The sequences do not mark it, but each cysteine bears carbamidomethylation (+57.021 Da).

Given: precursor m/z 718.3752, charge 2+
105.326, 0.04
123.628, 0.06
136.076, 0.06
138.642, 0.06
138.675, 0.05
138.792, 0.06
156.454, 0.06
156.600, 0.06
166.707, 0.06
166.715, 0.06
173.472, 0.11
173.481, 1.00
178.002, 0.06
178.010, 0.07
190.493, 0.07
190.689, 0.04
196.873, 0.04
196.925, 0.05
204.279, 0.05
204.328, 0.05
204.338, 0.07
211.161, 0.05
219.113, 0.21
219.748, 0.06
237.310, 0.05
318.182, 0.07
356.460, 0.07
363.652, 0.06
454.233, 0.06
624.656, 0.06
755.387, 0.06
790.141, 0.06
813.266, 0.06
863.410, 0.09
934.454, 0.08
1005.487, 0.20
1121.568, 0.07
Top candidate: FAVIAAGESTGLN(+0.98)GK
Est. probability: 0.80
Precursor neutral mass: 1434.736 Da
Annotated peaks: b2 219.113, b3 318.182, y9 863.410, y10 934.454, y11 1005.487

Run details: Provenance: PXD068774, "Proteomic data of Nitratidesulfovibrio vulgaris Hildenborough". Source organism: Nitratidesulfovibrio vulgaris str. Hildenborough. The sample: strain: Hildenborough DSM 644; material: whole cell pellet; treatment: no sulfamethoxazole; dose: 0 µM; medium: hydrogen, acetate, sulfate; time: day 31, late stationary phase; extract: tryptic digest of crude extract. Proteins were digested with trypsin. The spectra come from Orbitrap Fusion, and fragmentation was by HCD.